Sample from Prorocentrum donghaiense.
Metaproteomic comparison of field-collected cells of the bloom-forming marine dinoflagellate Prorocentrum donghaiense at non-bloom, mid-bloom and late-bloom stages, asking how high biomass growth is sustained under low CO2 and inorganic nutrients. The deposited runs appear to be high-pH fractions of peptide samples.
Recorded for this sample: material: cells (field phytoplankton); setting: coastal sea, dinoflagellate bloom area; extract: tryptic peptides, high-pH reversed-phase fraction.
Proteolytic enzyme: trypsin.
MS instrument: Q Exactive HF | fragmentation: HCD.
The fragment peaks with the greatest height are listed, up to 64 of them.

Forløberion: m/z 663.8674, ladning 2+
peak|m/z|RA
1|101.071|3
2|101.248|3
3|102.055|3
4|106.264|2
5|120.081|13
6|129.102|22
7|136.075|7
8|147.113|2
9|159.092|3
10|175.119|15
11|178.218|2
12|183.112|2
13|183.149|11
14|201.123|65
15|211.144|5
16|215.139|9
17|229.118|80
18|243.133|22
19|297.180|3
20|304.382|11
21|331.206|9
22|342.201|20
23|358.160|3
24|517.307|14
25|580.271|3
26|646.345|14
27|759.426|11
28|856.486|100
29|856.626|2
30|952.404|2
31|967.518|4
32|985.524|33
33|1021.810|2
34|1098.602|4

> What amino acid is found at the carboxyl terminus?
Arginine (R).

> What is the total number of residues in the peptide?
It contains 12 residues.

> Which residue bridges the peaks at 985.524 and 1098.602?
Delta = 113.078; match: leucine or isoleucine (L/I) (residue mass 113.084).

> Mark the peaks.
y1+ = 175.119, y3+ = 331.206, y5+ = 517.307, y6+ = 646.345, y7+ = 759.426, y8+ = 856.486, y9+ = 985.524, y10+ = 1098.602, b2+ = 229.118, b3+ = 342.201, y9-H2O+ = 967.518, a2+ = 201.123, PL-CO internal = 183.149, PL internal = 211.144, IE-CO internal = 215.139, IE internal = 243.133, imm(E) = 102.055

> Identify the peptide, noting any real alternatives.
DLIEPLESVGVR
Confidence: 0.99

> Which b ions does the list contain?
b2 and b3.

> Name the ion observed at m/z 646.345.
The m/z 646.345 peak is y6+, meaning the last 6 residues (ESVGVR), charge 1+.